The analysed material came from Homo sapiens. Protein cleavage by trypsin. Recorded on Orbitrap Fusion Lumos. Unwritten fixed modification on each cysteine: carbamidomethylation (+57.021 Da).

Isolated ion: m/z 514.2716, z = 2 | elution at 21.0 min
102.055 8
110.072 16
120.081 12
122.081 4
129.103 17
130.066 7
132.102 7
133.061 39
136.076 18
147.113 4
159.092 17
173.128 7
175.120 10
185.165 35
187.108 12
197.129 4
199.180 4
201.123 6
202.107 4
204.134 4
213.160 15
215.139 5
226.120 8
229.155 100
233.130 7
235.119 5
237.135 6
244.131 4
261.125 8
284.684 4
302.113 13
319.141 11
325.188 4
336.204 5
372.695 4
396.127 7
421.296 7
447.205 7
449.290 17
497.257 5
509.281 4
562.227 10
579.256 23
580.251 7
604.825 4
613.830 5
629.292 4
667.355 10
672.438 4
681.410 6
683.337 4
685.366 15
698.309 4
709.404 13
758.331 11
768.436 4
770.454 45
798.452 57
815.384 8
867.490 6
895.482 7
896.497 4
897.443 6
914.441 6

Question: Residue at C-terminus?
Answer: Asparagine, written N.

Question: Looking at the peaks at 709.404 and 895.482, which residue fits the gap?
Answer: A gap of 186.078 fits tryptophan (W), residue mass 186.079.

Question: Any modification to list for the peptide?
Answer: None.

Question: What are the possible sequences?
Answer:
1. IVVHPYWN [high]

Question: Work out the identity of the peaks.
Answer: {"110.072": "imm H", "133.061": "y1", "136.076": "imm Y", "159.092": "imm W", "185.165": "a2", "213.160": "b2", "302.113": "y2-NH3", "319.141": "y2", "336.204": "int. VVH", "421.296": "a4", "447.205": "int. PYW", "449.290": "b4", "562.227": "y4-NH3", "579.256": "y4", "681.410": "a6", "709.404": "b6", "815.384": "y6", "867.490": "a7", "895.482": "b7", "914.441": "y7"}

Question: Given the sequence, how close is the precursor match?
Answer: The theoretical m/z is 514.2716, which gives an error of -0.1 ppm.

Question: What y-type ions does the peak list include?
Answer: y1, y2, y4, y6 and y7.

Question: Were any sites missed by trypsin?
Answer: No.

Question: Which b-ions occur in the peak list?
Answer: b2, b4, b6 and b7.